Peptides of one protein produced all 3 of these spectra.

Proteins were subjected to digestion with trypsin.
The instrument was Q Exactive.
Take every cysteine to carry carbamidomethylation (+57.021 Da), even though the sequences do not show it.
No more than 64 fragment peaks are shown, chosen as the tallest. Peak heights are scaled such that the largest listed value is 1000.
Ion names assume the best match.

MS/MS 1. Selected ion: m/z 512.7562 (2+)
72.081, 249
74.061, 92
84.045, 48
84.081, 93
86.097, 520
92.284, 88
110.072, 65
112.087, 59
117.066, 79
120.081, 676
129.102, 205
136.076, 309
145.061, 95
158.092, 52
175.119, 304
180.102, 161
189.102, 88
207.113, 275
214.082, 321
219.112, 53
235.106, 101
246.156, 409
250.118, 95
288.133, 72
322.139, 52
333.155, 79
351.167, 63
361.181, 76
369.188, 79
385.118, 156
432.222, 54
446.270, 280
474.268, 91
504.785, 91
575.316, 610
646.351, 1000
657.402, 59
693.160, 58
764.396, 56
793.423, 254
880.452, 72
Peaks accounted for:
175.119 → y1
246.156 → y2
446.270 → y4
575.316 → y5
646.351 → y6
793.423 → y7
880.452 → y8
145.061 → b2
158.092 → y1-NH3
214.082 → b3-H2O
117.066 → a2
207.113 → int SF-CO
219.112 → int FA
235.106 → int SF
322.139 → int SSF
72.081 → imm V
74.061 → imm T
84.045 → imm E-H2O
112.087 → imm R-NH3
120.081 → imm F
Putative peptide: GSSFAETVAR
Assignment confidence: 0.99

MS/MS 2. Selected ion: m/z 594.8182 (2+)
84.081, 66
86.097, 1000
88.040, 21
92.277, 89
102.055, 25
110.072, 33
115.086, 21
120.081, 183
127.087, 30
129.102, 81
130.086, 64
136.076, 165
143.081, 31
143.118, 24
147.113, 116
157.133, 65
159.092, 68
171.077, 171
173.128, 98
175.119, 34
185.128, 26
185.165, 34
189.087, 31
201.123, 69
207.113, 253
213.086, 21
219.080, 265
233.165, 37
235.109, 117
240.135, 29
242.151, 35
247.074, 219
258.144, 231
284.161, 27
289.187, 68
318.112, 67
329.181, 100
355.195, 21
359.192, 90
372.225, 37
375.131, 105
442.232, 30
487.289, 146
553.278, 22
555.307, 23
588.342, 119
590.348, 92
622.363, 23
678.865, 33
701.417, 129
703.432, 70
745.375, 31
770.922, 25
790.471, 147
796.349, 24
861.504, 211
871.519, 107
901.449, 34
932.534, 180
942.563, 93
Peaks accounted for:
147.113 → y1
487.289 → y5
588.342 → y6
701.417 → y7
871.519 → y9
942.563 → y10
247.074 → b2
318.112 → b3
375.131 → b4
129.102 → y1-H2O
130.086 → y1-NH3
372.225 → y4-H2O
88.040 → a1
219.080 → a2
115.086 → int AA-CO
143.081 → int AA
240.135 → int PAA
242.151 → int AGL
84.081 → imm K-NH3
86.097 → imm L/I
Putative peptide: DMAGLLTPAATK
Assignment confidence: 0.99

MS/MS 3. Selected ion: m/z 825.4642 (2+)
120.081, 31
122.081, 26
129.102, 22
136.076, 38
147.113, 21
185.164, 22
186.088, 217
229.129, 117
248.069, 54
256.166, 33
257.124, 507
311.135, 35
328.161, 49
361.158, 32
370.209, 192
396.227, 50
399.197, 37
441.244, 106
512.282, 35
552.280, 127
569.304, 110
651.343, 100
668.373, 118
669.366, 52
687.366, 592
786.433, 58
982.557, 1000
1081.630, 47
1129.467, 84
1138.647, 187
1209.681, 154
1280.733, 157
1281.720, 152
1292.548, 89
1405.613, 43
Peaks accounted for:
147.113 → y1
687.366 → y7
786.433 → y8
982.557 → y10
1081.630 → y11
1138.647 → y12
1209.681 → y13
1280.733 → y14
186.088 → b2
257.124 → b3
370.209 → b4
441.244 → b5
512.282 → b6
569.304 → b7
668.373 → b8
129.102 → y1-H2O
552.280 → b7-NH3
651.343 → b8-NH3
229.129 → a3
256.166 → int AAI
Putative peptide: NAAIAAGVPVVPGSDALK
Assignment confidence: 0.99

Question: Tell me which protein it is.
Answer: Pyruvate carboxylase (THAPSDRAFT_269908, B8CE42, Thalassiosira pseudonana).

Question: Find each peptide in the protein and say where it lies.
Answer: NAAIAAGVPVVPGSDALK (119-136), GSSFAETVAR (393-402), DMAGLLTPAATK (719-730).

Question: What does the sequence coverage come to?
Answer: The peptides include 40 of the 1155 residues of the protein (3%).